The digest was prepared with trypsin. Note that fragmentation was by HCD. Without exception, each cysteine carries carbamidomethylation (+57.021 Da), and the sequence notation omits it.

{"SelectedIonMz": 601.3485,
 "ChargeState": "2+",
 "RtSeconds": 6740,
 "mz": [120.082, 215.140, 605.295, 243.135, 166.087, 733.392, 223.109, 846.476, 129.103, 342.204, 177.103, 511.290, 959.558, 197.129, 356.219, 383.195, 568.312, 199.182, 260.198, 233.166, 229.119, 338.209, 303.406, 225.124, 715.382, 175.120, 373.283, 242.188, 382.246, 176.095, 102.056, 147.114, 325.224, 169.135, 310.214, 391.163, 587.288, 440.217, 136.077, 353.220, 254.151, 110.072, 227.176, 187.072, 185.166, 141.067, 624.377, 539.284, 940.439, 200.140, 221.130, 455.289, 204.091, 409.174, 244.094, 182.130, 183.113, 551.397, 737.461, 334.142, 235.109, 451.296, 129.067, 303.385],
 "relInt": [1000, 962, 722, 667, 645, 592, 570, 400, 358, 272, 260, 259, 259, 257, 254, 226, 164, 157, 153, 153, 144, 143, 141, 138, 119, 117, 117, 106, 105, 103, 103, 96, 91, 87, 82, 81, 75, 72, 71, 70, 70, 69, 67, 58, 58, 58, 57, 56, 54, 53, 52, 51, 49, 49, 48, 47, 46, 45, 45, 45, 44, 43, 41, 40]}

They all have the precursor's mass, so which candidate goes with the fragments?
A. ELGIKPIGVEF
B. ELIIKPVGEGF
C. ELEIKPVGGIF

ELIIKPVGEGF, candidate B.

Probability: 99%
Peak assignments:
ion	m/z
y1	166.087
y2	223.109
y4	409.174
y6	605.295
y7	733.392
y8	846.476
y9	959.558
b2	243.135
b3	356.219
y3-18	334.142
y4-18	391.163
y6-18	587.288
y7-18	715.382
b2-18	225.124
b3-18	338.209
b4-18	451.296
a1	102.056
a2	215.140
PV-28 internal	169.135
GE internal	187.072
PV internal	197.129
LI-28 internal	199.182
LI internal	227.176
IK internal	242.188
GEG internal	244.094
PVG internal	254.151
KPV internal	325.224
KPVG internal	382.246
PVGE internal	383.195
PVGEG internal	440.217
Imm-F	120.082